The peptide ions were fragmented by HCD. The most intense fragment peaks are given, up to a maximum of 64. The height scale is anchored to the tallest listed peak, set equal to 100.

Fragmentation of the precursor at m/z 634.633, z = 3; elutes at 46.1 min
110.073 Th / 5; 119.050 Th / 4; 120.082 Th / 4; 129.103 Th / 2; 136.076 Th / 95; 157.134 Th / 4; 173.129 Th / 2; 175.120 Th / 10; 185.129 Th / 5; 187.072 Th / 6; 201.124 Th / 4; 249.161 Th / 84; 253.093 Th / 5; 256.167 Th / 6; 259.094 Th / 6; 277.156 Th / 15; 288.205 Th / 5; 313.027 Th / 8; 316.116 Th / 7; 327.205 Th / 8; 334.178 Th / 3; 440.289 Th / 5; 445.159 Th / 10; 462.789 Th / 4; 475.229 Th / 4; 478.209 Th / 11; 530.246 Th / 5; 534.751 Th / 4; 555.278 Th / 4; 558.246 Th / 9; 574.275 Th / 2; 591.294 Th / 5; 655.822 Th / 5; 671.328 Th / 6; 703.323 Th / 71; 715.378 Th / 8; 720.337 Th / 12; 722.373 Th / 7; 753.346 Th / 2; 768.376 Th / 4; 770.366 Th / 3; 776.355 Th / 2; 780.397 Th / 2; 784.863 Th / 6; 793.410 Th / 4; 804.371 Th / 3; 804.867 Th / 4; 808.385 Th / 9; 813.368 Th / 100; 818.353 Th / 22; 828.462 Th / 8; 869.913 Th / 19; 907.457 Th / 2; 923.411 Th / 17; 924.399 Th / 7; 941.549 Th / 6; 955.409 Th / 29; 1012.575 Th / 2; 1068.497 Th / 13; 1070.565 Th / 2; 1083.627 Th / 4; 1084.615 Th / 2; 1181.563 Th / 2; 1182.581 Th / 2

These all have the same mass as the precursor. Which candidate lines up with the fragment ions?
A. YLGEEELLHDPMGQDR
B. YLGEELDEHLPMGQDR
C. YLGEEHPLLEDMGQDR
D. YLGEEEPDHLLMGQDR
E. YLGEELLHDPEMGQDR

A. Matched ions (b and y): 16 for A, 10 for B, 11 for C, 12 for D and 9 for E.

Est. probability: 99%
Peak annotations:
ion	m/z
immonium H	110.073
immonium Y	136.076
y1	175.120
int. GE	187.072
a2	249.161
int. HD	253.093
int. EE	259.094
b2	277.156
int. GEE	316.116
b3	334.178
int. GEEE	445.159
y4	475.229
y8++	478.209
y9++	534.751
y10++	591.294
y11++	655.822
y6	703.323
y12++	720.337
y13++	784.863
y14-H2O++	804.371
y14-H2O++ isotope	804.867
y14++	813.368
y7	818.353
y15++	869.913
y8	955.409
y9	1068.497